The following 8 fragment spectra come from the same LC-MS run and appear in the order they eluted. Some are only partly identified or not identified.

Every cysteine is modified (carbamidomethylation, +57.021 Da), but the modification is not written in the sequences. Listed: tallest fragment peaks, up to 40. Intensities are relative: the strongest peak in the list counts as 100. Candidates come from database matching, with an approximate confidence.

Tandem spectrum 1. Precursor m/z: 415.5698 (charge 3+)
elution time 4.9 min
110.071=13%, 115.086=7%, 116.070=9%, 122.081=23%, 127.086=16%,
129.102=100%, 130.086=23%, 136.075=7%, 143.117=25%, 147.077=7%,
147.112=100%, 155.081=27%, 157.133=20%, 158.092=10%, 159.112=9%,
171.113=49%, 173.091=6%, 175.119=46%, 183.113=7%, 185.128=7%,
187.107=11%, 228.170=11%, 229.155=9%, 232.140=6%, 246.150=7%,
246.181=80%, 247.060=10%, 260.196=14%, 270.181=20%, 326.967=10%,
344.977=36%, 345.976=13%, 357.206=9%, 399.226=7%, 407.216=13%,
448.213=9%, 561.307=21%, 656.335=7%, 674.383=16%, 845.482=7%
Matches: unassigned

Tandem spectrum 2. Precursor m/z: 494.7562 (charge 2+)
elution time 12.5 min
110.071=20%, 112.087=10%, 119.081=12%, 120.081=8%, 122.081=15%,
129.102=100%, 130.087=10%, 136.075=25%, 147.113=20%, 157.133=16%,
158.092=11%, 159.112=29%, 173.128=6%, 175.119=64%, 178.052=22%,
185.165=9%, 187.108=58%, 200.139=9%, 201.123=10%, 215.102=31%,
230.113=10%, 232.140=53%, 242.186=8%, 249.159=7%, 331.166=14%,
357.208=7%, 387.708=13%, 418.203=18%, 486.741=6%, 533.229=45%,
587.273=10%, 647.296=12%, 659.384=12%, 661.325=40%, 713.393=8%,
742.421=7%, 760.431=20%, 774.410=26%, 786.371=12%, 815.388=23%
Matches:
  DVLKDADGR | strong, 95%
Peak identities:
Imm-R-NH3	112.087
y1-NH3	158.092
y1	175.119
a2	187.108
b2	215.102
y2	232.140
int. LK	242.186
y6 2+	331.166
y7 2+	387.708
y4	418.203
y5	533.229
y6	661.325
y7	774.410

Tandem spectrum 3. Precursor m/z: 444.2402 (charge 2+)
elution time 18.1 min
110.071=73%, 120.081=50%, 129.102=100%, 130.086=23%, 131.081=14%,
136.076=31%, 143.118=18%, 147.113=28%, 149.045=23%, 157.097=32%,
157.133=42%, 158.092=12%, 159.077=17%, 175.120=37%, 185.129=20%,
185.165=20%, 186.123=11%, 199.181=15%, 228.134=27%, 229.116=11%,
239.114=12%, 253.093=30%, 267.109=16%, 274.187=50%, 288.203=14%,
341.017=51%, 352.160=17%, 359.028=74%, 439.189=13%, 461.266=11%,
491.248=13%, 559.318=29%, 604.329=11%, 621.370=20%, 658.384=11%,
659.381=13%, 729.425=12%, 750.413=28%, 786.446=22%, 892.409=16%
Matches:
  HEIYGLR | weak, 50%
Peak identities:
Imm-H	110.071
Imm-Y	136.076
y1-NH3	158.092
y1	175.120
a2	239.114
b2	267.109
y2	288.203
y5	621.370
y6	750.413
Probably mixed in: VGAVAAEIR, charge 2, m/z 443.26; its peaks: b2 157.097, b3 228.134, y5 559.318, y6 658.384, y7 729.425, y8 786.446

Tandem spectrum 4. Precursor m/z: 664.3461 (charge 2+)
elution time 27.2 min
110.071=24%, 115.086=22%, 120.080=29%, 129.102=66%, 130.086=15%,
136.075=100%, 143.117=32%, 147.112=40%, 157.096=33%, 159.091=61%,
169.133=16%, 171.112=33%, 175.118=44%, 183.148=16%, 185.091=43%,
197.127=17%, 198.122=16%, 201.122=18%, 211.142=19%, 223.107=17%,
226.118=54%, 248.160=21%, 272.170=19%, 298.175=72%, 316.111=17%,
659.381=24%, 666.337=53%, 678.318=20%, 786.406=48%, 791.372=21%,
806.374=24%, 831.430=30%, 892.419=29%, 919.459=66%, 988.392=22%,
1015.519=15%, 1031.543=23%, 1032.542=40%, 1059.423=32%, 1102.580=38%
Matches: not identified

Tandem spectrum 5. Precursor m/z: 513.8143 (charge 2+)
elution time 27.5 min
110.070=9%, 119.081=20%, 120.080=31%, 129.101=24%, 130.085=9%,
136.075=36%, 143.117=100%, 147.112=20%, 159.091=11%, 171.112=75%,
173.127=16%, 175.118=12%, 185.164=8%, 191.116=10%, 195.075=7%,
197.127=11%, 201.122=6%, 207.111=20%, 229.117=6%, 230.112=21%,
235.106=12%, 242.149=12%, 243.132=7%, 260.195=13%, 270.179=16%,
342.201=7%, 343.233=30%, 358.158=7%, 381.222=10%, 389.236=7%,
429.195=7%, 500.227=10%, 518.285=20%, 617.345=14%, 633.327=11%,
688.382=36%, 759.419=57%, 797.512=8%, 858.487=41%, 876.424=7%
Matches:
  TQIEVIPVK | very weak, 30%
Peak identities:
y1-H2O	129.101
y1-NH3	130.085
y1	147.112
b2	230.112
y3	343.233
y7	797.512

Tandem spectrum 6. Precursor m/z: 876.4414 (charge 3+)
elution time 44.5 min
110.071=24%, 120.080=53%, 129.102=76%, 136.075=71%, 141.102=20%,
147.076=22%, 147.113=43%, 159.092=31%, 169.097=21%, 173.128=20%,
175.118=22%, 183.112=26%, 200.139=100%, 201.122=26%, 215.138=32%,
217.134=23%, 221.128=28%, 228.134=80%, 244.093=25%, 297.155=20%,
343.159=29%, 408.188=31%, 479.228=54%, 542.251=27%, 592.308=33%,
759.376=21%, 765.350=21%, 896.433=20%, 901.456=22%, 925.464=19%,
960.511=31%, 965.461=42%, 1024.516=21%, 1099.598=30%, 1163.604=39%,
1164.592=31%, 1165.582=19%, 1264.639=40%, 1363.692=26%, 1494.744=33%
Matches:
  NLDQAPFYAIMVTPAVHHTM[Oxidation]GGIK | strong, 90%
Peak identities:
Imm-H	110.071
Imm-F	120.080
y1-H2O	129.102
Imm-Y	136.075
int. AP-CO	141.102
y1	147.113
int. AP	169.097
int. VT-CO	173.128
int. VT-H2O	183.112
a2	200.139
int. VT	201.122
b2	228.134
int. DQ	244.093
int. QAP	297.155
b3	343.159
int. PFY	408.188
int. APFY	479.228
b5	542.251
int. PFYAI	592.308
y7	759.376
y8	896.433
y11-CH4SO	1099.598
y11	1163.604
y12	1264.639
y13	1363.692
y14	1494.744

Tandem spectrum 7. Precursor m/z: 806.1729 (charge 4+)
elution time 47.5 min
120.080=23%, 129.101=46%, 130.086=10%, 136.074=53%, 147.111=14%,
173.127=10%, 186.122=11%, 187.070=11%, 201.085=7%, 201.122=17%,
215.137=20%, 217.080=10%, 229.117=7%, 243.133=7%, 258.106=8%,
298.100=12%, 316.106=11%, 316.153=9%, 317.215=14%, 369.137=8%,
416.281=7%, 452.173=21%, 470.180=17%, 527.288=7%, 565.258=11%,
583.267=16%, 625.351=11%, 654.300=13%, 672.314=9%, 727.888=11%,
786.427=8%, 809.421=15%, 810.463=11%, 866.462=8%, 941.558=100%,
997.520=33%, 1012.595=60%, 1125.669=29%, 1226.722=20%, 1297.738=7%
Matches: unknown

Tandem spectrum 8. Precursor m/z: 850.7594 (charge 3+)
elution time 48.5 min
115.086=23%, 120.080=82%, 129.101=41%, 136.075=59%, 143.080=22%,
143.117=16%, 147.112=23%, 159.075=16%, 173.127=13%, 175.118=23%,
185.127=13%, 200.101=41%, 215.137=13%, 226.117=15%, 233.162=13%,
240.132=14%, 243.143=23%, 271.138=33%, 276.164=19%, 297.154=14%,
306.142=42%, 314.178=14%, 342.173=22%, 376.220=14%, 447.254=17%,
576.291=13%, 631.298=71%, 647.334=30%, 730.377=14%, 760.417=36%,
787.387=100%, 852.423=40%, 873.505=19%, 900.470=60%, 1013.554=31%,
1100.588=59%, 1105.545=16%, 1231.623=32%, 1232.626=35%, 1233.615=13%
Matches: no reliable match

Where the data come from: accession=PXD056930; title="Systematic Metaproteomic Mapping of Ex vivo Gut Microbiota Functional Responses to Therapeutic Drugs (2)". Experimental condition: organism: human gut metagenome; material: feces (ex vivo cultured gut microbiota). Proteins were subjected to digestion with trypsin. MS2 spectra: HCD, acquired on Orbitrap Exploris 480.